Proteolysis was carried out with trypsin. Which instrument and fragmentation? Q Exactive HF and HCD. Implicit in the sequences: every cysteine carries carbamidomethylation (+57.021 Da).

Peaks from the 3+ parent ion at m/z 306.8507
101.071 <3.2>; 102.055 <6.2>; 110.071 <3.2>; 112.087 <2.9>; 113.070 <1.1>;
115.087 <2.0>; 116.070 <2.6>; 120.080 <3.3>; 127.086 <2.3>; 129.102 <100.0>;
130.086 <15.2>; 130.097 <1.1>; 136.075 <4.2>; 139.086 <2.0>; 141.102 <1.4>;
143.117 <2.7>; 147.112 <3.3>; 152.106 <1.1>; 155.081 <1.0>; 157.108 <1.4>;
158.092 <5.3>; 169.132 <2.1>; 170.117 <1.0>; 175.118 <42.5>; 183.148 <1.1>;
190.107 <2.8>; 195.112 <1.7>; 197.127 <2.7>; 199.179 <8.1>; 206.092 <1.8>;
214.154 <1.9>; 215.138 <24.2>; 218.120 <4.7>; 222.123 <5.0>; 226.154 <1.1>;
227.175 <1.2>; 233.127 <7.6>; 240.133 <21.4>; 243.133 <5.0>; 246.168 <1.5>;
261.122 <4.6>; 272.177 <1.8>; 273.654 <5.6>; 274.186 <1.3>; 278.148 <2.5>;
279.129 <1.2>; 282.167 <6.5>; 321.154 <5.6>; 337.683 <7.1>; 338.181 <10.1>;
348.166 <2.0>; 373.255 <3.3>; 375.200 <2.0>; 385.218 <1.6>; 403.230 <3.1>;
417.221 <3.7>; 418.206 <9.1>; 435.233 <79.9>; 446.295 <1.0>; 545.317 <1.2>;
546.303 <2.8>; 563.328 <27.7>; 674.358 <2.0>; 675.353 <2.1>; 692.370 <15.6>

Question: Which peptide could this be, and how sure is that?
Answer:
- ILEKPYR (99%)

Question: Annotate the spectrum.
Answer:
175.118: y1
338.181: y2
435.233: y3
218.120: y3++
563.328: y4
282.167: y4++
692.370: y5
403.230: y6++
227.175: b2
157.108: y1-H2O
158.092: y1-NH3
321.154: y2-NH3
417.221: y3-H2O
418.206: y3-NH3
545.317: y4-H2O
546.303: y4-NH3
273.654: y4-NH3++
674.358: y5-H2O
337.683: y5-H2O++
199.179: a2
215.138: internal-LE-CO
226.154: internal-KP
233.127: internal-PY-CO
243.133: internal-LE
261.122: internal-PY
102.055: imm(E)
112.087: imm(R-NH3)
136.075: imm(Y)